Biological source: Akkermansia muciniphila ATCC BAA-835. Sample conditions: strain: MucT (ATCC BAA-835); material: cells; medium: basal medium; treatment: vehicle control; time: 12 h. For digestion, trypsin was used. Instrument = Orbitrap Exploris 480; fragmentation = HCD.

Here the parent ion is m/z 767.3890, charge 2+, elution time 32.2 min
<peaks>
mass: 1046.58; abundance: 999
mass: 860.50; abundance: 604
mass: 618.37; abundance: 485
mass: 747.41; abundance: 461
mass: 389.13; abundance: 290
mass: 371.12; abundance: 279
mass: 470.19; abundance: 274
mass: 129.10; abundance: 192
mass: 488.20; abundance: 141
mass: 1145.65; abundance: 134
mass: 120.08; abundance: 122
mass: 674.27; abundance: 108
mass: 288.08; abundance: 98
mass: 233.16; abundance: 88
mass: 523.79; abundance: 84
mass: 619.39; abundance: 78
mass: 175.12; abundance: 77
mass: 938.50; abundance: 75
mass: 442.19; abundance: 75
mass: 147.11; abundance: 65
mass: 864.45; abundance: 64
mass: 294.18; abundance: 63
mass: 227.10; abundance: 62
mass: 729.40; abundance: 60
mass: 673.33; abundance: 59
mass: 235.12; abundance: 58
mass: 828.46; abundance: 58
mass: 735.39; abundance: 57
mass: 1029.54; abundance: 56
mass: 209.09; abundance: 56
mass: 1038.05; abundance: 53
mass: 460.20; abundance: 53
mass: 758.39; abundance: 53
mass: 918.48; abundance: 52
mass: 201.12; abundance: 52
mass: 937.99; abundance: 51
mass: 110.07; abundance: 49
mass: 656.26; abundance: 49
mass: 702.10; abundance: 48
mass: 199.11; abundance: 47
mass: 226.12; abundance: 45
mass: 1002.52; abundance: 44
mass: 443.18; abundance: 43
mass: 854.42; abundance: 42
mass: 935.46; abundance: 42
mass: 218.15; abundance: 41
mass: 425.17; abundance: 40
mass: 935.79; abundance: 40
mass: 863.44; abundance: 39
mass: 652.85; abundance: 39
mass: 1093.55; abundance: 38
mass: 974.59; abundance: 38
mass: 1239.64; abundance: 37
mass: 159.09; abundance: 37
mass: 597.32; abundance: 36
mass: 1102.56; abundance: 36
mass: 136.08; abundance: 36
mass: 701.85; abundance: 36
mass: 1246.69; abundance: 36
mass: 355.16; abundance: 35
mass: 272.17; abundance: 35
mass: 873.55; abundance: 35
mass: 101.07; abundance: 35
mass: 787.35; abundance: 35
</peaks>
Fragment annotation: 147.11 [y1 +K], 218.15 [y2 +A], 618.37 [y5 +PFR], 747.41 [y6 +E], 860.50 [y7 +I], 1046.58 [y8 +W], 523.79 [y8++], 1145.65 [y9 +V], 1246.69 [y10 +T], 288.08 [b3 +DGD], 389.13 [b4 +T], 488.20 [b5 +V], 674.27 [b6 +W], 129.10 [y1-H2O], 201.12 [y2-NH3], 729.40 [y6-H2O], 1029.54 [y8-NH3], 371.12 [b4-H2O], 470.19 [b5-H2O], 656.26 [b6-H2O], 460.20 [a5], 199.11 [internal-EP-CO], 209.09 [internal-EP-H2O], 227.10 [internal-EP], 120.08 [imm F], 159.09 [imm W]
Best match: DGDTVWIEPFRAK (near certain)
PTMs: none
Formula: C70H104N18O21
Error: +0.7 ppm
Share of listed intensity explained: 72%
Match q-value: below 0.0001
From protein: 4Fe-4S ferredoxin iron-sulfur binding domain protein (Amuc_0984, B2UQS8)
Position in protein: 97-109
Species: Akkermansia muciniphila
Measured neutral mass: 1532.763 Da
Order not shown by the fragments: D1-D3, P9-R11